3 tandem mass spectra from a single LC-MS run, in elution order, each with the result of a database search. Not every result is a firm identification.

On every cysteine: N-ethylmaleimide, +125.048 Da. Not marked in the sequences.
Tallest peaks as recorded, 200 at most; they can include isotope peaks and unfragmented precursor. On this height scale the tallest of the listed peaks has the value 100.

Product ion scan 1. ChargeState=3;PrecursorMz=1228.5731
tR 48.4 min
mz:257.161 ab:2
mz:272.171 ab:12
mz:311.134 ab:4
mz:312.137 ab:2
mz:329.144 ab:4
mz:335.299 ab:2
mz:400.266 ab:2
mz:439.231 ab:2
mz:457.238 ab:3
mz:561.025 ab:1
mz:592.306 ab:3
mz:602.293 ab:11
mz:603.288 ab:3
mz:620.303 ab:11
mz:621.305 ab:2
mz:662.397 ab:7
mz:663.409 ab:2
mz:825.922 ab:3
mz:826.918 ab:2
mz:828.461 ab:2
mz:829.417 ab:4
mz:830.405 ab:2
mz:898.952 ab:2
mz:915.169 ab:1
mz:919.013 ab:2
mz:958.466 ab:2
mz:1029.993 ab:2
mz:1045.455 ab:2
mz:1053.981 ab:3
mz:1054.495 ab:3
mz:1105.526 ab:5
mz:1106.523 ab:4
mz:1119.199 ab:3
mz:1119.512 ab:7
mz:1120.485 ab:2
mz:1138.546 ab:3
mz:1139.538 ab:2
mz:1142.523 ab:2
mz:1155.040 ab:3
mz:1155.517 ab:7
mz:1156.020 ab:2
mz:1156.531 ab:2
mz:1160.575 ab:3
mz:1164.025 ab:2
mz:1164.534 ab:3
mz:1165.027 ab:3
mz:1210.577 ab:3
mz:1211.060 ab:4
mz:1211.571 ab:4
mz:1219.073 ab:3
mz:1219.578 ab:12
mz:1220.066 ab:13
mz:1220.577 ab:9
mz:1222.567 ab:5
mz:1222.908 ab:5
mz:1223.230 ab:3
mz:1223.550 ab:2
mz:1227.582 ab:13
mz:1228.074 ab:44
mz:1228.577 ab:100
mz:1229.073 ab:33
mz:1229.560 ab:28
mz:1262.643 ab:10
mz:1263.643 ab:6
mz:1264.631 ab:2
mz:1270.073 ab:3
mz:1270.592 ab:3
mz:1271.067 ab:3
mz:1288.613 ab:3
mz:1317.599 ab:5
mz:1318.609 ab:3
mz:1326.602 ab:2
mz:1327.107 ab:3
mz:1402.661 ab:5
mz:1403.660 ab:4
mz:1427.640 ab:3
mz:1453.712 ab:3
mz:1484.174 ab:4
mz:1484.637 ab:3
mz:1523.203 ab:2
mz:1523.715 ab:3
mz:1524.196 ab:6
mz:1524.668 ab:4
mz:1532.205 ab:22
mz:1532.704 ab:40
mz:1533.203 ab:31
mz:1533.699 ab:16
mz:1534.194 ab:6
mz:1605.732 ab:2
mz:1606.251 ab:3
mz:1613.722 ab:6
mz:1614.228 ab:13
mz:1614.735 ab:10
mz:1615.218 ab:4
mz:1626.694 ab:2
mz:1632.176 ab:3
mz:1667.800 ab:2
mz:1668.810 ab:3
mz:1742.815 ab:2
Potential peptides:
1. EAQKYPNAELAWCQEEHKNQGYYDYVKPR as its M+1 isotope, good, 85%
Calculated mass: 3681.6947 Da
What each peak is: 272.171 y(2), 400.266 y(3), 662.397 y(5), 1160.575 y(9), 1288.613 y(10), 1402.661 y(11), 1667.800 y(13), 898.952 y(14)(2+), 1270.073 y(19)(2+), 1326.602 y(20)(2+), 1532.205 y(24)(2+), 1613.722 y(25)(2+), 329.144 b(3), 457.238 b(4), 620.303 b(5), 1317.599 y(20)-H2O(2+), 1523.203 y(24)-H2O(2+), 1668.810 y(26)-H2O(2+), 311.134 b(3)-H2O, 439.231 b(4)-H2O, 602.293 b(5)-H2O, 603.288 b(5)-NH3, 592.306 a(5), 1222.567 p-NH3(3+), 257.161 internal QK, 312.137 b(3)-H2O 13C, 621.305 b(5) 13C, 1222.908 p-NH3(3+) 13C, 1327.107 y(20)(2+) 13C, 1403.660 y(11) 13C, 1523.715 y(24)-H2O(2+) 13C, 1532.704 y(24)(2+) 13C, 1533.203 y(24)(2+) 13C2, 1533.699 y(24)(2+) 13C3, 1614.228 y(25)(2+) 13C, 1614.735 y(25)(2+) 13C2

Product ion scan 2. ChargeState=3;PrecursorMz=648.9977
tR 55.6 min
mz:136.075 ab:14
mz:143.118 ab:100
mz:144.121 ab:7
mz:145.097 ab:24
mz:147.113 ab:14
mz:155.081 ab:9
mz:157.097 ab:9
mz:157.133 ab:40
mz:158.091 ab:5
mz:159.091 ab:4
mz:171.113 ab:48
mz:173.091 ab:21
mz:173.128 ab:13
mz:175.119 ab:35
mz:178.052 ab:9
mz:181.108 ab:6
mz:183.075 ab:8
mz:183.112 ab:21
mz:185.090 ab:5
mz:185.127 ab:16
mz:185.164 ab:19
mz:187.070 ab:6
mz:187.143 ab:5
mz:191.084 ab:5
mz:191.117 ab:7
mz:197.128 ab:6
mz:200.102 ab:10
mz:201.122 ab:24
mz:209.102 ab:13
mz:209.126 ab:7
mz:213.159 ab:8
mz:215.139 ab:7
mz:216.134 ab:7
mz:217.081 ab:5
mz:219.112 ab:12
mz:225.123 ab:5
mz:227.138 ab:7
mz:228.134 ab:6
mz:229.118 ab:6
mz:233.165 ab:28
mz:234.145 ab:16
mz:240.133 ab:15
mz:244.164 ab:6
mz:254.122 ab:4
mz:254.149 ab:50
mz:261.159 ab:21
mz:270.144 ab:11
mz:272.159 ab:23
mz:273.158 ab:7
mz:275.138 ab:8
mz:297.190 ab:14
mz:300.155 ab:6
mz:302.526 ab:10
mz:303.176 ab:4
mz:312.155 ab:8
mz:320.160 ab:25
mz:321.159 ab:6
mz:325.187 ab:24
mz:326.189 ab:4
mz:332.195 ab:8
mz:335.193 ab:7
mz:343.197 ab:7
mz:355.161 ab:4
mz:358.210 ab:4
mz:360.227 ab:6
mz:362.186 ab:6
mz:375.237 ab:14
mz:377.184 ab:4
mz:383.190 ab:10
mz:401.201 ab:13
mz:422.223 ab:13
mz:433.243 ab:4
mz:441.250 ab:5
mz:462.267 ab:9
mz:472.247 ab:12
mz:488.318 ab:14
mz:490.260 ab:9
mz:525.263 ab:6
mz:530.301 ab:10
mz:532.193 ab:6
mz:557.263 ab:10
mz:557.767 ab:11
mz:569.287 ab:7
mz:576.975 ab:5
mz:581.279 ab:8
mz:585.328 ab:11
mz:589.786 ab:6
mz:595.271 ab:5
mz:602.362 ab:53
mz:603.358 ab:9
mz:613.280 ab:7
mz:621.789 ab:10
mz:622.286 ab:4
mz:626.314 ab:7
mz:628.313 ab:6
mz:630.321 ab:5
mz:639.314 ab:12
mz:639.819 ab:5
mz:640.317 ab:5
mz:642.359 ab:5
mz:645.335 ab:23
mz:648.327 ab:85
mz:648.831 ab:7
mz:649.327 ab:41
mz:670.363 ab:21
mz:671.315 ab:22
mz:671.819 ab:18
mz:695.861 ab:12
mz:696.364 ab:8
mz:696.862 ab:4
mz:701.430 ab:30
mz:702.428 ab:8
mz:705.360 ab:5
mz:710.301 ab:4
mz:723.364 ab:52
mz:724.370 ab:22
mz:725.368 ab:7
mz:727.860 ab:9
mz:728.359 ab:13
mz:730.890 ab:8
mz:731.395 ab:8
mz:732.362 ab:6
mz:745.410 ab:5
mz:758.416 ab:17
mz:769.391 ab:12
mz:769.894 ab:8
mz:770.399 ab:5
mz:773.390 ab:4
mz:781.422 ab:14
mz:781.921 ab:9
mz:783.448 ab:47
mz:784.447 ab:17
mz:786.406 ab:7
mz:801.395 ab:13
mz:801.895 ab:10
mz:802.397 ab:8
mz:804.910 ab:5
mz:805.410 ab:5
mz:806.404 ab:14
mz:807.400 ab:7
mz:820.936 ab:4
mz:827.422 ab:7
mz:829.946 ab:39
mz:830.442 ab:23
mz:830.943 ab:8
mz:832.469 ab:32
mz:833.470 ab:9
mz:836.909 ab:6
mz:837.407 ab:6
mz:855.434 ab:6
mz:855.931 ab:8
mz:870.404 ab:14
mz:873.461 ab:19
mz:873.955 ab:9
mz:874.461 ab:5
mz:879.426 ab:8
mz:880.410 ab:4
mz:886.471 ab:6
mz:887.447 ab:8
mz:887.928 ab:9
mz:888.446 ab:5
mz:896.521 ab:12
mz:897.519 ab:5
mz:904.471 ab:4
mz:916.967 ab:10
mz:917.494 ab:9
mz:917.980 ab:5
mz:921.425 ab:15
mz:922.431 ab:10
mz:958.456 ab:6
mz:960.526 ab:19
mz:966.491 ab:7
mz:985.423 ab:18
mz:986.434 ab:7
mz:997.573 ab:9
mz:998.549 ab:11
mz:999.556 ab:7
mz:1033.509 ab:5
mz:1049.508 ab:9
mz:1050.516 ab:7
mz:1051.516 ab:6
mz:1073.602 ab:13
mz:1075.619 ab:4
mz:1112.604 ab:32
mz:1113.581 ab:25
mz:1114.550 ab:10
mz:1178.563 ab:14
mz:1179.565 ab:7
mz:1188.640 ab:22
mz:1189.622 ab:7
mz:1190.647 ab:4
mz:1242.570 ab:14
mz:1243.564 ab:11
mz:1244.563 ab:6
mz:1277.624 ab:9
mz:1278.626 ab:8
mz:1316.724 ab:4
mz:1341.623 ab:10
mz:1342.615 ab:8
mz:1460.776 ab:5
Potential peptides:
1. GITAFIVEKDM(ox)PGFSTSK as its M+1 isotope, firm, 99%
Calculated mass: 1942.9710 Da
From protein: Isovaleryl-CoA dehydrogenase, mitochondrial (Ivd, P12007)
What each peak is: 147.113 y(1), 234.145 y(2), 335.193 y(3), 422.223 y(4), 569.287 y(5), 626.314 y(6), 723.364 y(7), 362.186 y(7)(2+), 870.404 y(8), 985.423 y(9), 557.263 y(10)(2+), 1242.570 y(11), 621.789 y(11)(2+), 1341.623 y(12), 671.315 y(12)(2+), 727.860 y(13)(2+), 801.395 y(14)(2+), 836.909 y(15)(2+), 887.447 y(16)(2+), 171.113 b(2), 272.159 b(3), 343.197 b(4), 490.260 b(5), 603.358 b(6), 855.931 b(16)(2+), 216.134 y(2)-H2O, 705.360 y(7)-H2O, 806.404 y(8)-CH4SO, 921.425 y(9)-CH4SO, 525.263 y(10)-CH4SO(2+), 1178.563 y(11)-CH4SO, 589.786 y(11)-CH4SO(2+), 613.280 y(11)-NH3(2+), 695.861 y(13)-CH4SO(2+), 804.910 y(15)-CH4SO(2+), 855.434 y(16)-CH4SO(2+), 254.149 b(3)-H2O, 325.187 b(4)-H2O, 472.247 b(5)-H2O, 585.328 b(6)-H2O, 143.118 a(2), 244.164 a(3), 462.267 a(5), 320.160 internal TAF, 332.195 internal AFI, 360.227 internal FIV, 433.243 internal ITAF, 144.121 a(2) 13C, 326.189 b(4)-H2O 13C, 557.767 y(10)(2+) 13C, 622.286 y(11)(2+) 13C, 671.819 y(12)(2+) 13C, 696.364 y(13)-CH4SO(2+) 13C, 696.862 y(13)-CH4SO(2+) 13C2, 724.370 y(7) 13C, 725.368 y(7) 13C2, 728.359 y(13)(2+) 13C, 801.895 y(14)(2+) 13C, 802.397 y(14)(2+) 13C2, 805.410 y(15)-CH4SO(2+) 13C, 807.400 y(8)-CH4SO 13C, 837.407 y(15)(2+) 13C, 922.431 y(9)-CH4SO 13C, 986.434 y(9) 13C, 1179.565 y(11)-CH4SO 13C, 1243.564 y(11) 13C, 1244.563 y(11) 13C2, 1342.615 y(12) 13C

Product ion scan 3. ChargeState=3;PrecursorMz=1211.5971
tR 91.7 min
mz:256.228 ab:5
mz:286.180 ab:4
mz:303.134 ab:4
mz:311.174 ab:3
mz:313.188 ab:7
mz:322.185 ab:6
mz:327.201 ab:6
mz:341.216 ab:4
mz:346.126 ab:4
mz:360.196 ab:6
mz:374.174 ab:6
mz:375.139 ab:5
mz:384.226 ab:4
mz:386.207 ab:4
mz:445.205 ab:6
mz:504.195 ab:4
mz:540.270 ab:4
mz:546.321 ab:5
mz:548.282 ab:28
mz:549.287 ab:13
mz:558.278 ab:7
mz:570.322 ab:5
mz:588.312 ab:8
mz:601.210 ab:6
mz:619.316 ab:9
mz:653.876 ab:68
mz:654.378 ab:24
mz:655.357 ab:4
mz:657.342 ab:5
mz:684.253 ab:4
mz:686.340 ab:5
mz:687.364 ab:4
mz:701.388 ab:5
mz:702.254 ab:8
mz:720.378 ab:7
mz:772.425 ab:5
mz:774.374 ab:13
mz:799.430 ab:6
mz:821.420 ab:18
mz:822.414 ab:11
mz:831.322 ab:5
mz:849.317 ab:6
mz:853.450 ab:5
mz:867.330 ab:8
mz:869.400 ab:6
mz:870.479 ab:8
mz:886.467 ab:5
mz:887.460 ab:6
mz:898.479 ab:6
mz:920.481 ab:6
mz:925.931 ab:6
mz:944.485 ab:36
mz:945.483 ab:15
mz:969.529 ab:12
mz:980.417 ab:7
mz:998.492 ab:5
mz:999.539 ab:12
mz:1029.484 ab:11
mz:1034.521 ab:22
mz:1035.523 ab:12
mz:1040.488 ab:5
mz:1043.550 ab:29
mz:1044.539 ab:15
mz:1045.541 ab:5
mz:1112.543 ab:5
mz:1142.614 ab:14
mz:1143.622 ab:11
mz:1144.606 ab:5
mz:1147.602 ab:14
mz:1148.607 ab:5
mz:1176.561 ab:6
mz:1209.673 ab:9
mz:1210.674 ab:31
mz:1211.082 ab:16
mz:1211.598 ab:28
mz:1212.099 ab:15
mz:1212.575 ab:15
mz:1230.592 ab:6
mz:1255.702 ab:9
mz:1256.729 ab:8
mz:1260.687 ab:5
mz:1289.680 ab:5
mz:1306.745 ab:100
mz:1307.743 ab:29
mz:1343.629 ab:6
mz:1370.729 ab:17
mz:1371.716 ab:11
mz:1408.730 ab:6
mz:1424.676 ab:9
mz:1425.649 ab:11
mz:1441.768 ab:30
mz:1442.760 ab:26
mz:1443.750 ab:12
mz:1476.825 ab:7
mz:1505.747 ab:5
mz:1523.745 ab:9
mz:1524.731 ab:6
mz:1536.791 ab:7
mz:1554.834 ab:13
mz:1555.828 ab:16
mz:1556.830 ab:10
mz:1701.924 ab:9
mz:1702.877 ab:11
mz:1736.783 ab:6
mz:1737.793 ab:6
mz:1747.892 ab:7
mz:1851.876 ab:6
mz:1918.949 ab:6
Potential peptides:
1. EN(deam)MAYTVEGIRDDIEILMEFLLNVTTAPEFR as its M+2 isotope, tentative, 45%
2. ENMAYTVEGIRDDIEILMEFLLNVTTAPEFR as its M+3 isotope, tentative, 45%
Either deamidation, or the instrument picked a heavier isotope.
From protein: Cytochrome b-c1 complex subunit 2, mitochondrial (Uqcrc2, P32551)
What each peak is, taking the likeliest candidate: 322.185 y(2), 548.282 y(4), 619.316 y(5), 720.378 y(6), 821.420 y(7), 920.481 y(8), 1034.521 y(9), 1147.602 y(10), 1260.687 y(11), 1536.791 y(13), 869.400 b(15)(2+), 925.931 b(16)(2+), 549.287 y(4) 13C, 1035.523 y(9) 13C, 1148.607 y(10) 13C

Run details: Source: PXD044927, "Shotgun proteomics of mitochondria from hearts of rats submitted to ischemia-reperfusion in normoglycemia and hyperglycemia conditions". Organism(s): Rattus norvegicus. The sample: material: cardiac mitochondria; treatment: ex vivo ischemia-reperfusion; medium: hyperglycemic Krebs-Henseleit buffer. Digestion enzyme: trypsin. Run on Q Exactive HF.